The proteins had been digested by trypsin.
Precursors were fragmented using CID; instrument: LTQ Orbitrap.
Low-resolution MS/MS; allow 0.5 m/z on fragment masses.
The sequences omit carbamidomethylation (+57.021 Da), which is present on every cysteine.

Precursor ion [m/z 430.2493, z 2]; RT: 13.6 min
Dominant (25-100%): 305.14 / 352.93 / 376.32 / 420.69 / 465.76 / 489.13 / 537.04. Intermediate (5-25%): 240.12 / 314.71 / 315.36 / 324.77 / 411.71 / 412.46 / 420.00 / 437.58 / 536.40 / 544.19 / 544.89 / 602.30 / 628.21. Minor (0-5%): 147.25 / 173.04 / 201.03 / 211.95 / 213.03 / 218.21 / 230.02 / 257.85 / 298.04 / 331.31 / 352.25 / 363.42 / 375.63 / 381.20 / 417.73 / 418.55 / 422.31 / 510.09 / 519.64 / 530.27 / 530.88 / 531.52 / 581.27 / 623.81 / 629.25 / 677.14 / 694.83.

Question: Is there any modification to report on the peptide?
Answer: Modifications to report: none.

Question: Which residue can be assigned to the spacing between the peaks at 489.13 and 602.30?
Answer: The separation is 113.17, consistent with leucine or isoleucine (L/I) at residue mass 113.08.

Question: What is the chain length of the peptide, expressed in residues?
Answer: Residues: 8.

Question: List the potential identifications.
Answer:
  EQIIASAK, firm

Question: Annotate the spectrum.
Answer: y2-NH3 = 201.03, y2 = 218.21, a2 = 230.02, b2-H2O = 240.12, y3 = 305.14, b3-H2O = 352.93, y4 = 376.32, y5 = 489.13, y6 = 602.30